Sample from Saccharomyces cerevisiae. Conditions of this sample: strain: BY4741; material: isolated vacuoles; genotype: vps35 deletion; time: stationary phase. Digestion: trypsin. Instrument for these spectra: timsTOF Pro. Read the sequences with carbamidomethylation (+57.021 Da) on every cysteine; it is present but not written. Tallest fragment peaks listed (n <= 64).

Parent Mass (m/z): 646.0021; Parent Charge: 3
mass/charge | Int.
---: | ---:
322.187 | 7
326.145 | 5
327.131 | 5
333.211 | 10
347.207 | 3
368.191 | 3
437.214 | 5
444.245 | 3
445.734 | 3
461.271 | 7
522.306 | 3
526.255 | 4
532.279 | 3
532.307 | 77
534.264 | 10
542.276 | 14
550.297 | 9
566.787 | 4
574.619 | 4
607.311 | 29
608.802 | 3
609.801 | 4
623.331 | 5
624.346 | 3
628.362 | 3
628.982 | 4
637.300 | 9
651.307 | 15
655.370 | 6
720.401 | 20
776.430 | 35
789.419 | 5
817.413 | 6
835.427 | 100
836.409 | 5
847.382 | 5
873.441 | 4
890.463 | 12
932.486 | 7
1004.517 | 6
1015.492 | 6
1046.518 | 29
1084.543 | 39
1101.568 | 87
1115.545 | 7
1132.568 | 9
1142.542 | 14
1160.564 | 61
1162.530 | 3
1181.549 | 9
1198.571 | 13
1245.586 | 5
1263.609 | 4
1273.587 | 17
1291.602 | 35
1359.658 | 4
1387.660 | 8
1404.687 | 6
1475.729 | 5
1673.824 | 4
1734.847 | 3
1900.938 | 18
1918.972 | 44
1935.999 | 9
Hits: {"LAHDLGLDPNNMIAQSVK": "99%"}
PTMs: none
Calculated monoisotopic mass: 1934.9884 Da
Share of listed intensity explained: 80%
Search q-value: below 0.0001
Protein: Serine/threonine-protein kinase TOR1 (TOR1, P35169)
Position in protein: 1674-1691
Neutral mass: 1934.984 Da
Residues the ladder does not order: L1-H3, S16-K18
Peak assignments:
322.187	b3+
326.145	int. PNN
327.131	int. DPN
333.211	y3+
437.214	b4+
444.245	y4-NH3+
445.734	y8++
461.271	y4+
532.279	b5-H2O+
532.307	y5+
542.276	y10-H2O++
550.297	b5+
607.311	b6+
608.802	y11++
628.362	y6-NH3+
637.300	b12-H2O++
720.401	b7+
776.430	y7+
817.413	b8-H2O+
835.427	b8+
873.441	y8-NH3+
890.463	y8+
932.486	b9+
1004.517	y9+
1046.518	b10+
1084.543	y10-NH3+
1101.568	y10+
1132.568	a11+
1142.542	b11-H2O+
1160.564	b11+
1198.571	y11-H2O+
1263.609	a12+
1273.587	b12-H2O+
1291.602	b12+
1387.660	b13-NH3+
1404.687	b13+
1475.729	b14+
1734.847	y16-NH3+
1935.999	precursor+